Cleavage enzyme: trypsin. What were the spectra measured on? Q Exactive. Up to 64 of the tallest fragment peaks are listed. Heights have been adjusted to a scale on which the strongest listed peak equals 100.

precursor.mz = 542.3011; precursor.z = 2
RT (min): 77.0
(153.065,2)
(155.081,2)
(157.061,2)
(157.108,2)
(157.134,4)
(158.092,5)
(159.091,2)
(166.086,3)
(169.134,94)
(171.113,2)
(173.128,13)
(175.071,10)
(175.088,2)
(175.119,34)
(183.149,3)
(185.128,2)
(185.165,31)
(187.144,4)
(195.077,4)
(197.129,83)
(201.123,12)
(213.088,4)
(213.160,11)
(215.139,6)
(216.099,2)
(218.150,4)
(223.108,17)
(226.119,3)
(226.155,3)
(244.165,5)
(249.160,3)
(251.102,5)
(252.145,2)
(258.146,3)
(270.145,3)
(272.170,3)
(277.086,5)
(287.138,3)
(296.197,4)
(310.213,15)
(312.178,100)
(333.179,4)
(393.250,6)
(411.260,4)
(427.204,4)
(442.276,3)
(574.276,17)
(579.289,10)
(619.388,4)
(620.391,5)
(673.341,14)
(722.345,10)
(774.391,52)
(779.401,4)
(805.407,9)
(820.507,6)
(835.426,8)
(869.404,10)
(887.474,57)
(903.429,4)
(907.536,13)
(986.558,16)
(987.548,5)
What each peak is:
175.119,y1 +R
312.178,y2 +H
427.204,y3 +D
574.276,y4 +F
673.341,y5 +V
774.391,y6 +T
887.474,y7 +I
197.129,b2 +PV
310.213,b3 +I
411.260,b4 +T
157.108,y1-H2O
158.092,y1-NH3
393.250,b4-H2O
169.134,a2
173.128,internal TV-CO
185.165,internal VI-CO
187.144,internal IT-CO
201.123,internal TV
213.160,internal VI
215.139,internal IT
Assignment: PVITVFDHR
Assignment confidence: near certain
Chemical formula: C50H78N14O13; Precursor mass error: +0.3 ppm; Explained intensity: 72%; Bond coverage: 7 of 8; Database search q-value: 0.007